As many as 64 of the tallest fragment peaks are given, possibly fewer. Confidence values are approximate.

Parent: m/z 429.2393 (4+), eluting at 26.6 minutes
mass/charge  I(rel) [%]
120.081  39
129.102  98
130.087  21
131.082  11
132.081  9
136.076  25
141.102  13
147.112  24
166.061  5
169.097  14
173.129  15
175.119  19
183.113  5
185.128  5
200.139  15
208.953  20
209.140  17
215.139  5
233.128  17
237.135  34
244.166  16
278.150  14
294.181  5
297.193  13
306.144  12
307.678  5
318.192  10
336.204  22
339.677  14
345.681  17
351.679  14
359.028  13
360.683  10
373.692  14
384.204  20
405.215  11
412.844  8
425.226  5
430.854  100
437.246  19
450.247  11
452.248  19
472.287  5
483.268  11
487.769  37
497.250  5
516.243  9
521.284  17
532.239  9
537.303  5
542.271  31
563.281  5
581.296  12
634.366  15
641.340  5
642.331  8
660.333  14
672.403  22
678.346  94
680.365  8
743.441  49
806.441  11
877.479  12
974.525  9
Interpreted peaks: immonium F at 120.081; y1-H2O at 129.102; y1-NH3 at 130.087; a1 at 131.082; y1 at 147.112; a2 at 278.150; y2 at 294.181; int. PAK at 297.193; b2 at 306.144; int. VHV at 336.204; y6 2+ at 339.677; int. FVH at 384.204; b3 at 405.215; y12 3+ at 437.246; y4 at 452.248; int. FVHV at 483.268; y9 2+ at 487.769; int. PEGTF at 532.239; y10 2+ at 537.303; b4 at 542.271; y5-H2O at 563.281; y5 at 581.296; b5 at 641.340; y6-H2O at 660.333; y6 at 678.346; y7 at 806.441; y8 at 877.479; y9 at 974.525
Top hit: [Carbamidomethyl]-TFVHVVPAKPEGTFK, 70%
Observed mass: 1712.928 Da

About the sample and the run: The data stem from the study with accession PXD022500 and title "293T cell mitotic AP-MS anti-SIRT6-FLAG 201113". organism=Homo sapiens. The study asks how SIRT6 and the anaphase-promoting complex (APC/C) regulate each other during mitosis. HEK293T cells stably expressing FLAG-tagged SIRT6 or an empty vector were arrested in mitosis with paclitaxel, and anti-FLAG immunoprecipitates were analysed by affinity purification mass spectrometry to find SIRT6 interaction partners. The sample: strain: HEK293T; material: cells; treatment: paclitaxel (mitotic arrest); time: mitosis; medium: DMEM with 10% fetal bovine serum; extract: anti-FLAG immunoprecipitation, in-gel digest. Cleaved with trypsin. Fragmentation was carried out by HCD, with Q Exactive HF as the instrument.